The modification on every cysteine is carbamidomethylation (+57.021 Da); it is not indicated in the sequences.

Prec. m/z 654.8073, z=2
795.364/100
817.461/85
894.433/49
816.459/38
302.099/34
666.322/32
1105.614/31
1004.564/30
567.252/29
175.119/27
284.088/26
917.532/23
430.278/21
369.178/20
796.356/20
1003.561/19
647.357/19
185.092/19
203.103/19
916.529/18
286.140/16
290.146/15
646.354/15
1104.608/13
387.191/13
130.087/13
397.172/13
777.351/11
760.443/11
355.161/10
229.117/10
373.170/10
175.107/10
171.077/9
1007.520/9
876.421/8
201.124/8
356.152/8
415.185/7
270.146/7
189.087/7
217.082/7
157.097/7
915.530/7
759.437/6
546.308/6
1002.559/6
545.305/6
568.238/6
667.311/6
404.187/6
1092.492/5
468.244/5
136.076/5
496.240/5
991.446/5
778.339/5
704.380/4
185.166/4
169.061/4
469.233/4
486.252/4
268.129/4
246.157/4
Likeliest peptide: EGDLVEVYNDR
Confidence: high
Other contenders: -
Modifications: none | Formula: C55H85N15O22 | Mass error: +0.5 ppm | Intensity explained: 40% | Backbone bonds with an ion: 8 of 10 | Measured neutral mass: 1307.600 Da | Residues whose order the peaks leave open: E1-D3
Assignments:
Imm-Y	136.08
b2-H2O+	169.06
y1+	175.12
b3-H2O+	284.09
internal GDL	286.14
y2+	290.15
b3+	302.10
b4-H2O+	397.17
y3+	404.19
b4+	415.19
b5-H2O+	496.24
y4+	567.25
y5+	666.32
y6-H2O+	777.35
y6-NH3+	778.34
y6+	795.36
y7-H2O+	876.42
y7+	894.43
y8+	1007.52
Likely co-fragmented peptide: TTTSVGLTDALAR, 2+, precursor 653.35. Ions: b2+ 203.10, y2+ 246.16, y4+ 430.28, y5+ 545.31, y6+ 646.35, y7+ 759.44, y8+ 816.46, y9+ 915.53, y10+ 1002.56

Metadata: Sample source (organism): Moorella thermoacetica ATCC 39073. Sample conditions: strain: ATCC 39073. Digestion was done with trypsin. Measured on Orbitrap Fusion Lumos (HCD).